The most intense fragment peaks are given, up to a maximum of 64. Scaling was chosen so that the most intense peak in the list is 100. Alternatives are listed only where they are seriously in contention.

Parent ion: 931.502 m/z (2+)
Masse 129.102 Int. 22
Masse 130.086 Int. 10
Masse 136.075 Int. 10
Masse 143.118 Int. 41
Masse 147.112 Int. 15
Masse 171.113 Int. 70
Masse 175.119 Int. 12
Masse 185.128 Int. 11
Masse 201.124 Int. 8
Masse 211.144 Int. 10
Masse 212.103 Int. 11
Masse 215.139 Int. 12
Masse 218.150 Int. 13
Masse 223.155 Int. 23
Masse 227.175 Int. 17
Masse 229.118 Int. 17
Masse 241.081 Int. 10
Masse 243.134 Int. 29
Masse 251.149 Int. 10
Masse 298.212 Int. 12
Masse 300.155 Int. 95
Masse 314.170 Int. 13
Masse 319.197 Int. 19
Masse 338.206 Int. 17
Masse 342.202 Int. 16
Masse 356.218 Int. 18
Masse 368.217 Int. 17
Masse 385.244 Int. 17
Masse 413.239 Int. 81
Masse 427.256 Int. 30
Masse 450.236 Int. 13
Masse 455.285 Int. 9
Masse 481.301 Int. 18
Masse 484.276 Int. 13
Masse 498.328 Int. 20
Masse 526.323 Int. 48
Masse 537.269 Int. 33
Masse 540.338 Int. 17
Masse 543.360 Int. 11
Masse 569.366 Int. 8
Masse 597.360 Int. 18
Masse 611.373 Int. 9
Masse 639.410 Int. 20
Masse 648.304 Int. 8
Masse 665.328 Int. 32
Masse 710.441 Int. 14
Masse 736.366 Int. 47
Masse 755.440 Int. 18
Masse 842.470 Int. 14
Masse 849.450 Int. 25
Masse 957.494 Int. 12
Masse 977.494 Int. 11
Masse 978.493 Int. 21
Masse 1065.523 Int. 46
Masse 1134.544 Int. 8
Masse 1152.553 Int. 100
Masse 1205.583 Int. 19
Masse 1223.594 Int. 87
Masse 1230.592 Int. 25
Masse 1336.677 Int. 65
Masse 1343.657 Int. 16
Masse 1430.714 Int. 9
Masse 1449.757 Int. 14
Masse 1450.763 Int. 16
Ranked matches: {"AVELLLASSEIAQSMTAK": 0.99}
Modified residues: none
Calculated mass: 1860.9867 Da
Intensity explained: 78%
Cleavages seen: 16 of 17
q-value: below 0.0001
Organism: Dicentrarchus labrax
Observed mass: 1860.989 Da
Order taken from the database: A1-V2
Labelled peaks: 129.102: y1-H2O; 130.086: y1-NH3; 143.118: a2; 147.112: y1; 171.113: b2; 185.128: internal LA; 201.124: y2-NH3; 215.139: internal EL-CO; 218.150: y2; 227.175: internal LL; 229.118: internal VE; 243.134: internal EL; 298.212: internal LLA; 300.155: b3; 314.170: internal EIA; 319.197: y3; 338.206: internal ELL-H2O; 342.202: internal VEL; 356.218: internal ELL; 385.244: a4; 413.239: b4; 450.236: y4; 455.285: internal VELL; 498.328: a5; 526.323: b5; 537.269: y5; 639.410: b6; 648.304: y6-NH3; 665.328: y6; 710.441: b7; 736.366: y7; 849.450: y8; 978.493: y9; 1065.523: y10; 1134.544: y11-H2O; 1152.553: y11; 1205.583: y12-H2O; 1223.594: y12; 1336.677: y13; 1449.757: y14; 1450.763: y14 isotope

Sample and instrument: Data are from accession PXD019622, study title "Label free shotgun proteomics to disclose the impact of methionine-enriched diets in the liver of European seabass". Organism(s): Dicentrarchus labrax. Sample conditions: material: liver; time: 85 days of feeding. Digestion enzyme: trypsin. Mass spectrometer used: Q Exactive.